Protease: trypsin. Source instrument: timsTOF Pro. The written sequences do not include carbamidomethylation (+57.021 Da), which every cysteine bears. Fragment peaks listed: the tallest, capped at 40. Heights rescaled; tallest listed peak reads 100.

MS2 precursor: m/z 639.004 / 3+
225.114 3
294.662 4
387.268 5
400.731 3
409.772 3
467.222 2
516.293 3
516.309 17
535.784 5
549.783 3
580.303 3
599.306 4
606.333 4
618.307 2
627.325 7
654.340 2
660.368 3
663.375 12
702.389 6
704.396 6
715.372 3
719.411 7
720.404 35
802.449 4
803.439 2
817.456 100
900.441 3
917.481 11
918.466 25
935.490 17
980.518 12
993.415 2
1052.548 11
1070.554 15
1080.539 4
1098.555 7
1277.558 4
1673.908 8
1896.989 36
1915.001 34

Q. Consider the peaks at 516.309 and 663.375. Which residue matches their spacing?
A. For a gap of 147.066, the match is phenylalanine (F), with residue mass 147.068.

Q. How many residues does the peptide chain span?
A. 16 residues.

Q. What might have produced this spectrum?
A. QNILHLTDYPGFEVIR
How sure: confident, 99%
Alternatives: n/a

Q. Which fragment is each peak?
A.
ion	m/z
b5-H2O²⁺	294.662
y3	387.268
int(HLTD)	467.222
y4	516.309
b9²⁺	549.783
b5	606.333
b11-NH3²⁺	618.307
y5	663.375
b6-NH3	702.389
y12-NH3²⁺	715.372
b6	719.411
y6	720.404
b7-H2O	802.449
b7-NH3	803.439
y7	817.456
b8-H2O	917.481
b8-NH3	918.466
b8	935.490
y8	980.518
a9	1070.554
b9-H2O	1080.539
b9	1098.555
parent	1915.001

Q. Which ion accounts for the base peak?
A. m/z 817.456 is assigned as y7, that is, the last 7 residues (PGFEVIR), charge 1+.

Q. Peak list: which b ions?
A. b5, b6, b8 and b9.

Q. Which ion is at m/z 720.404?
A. What appears at m/z 720.404 is y6, namely the last 6 residues (GFEVIR), charge 1+.

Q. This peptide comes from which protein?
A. UDP-glucuronate decarboxylase (Amuc_1726, B2UMI8), residues 41 to 56.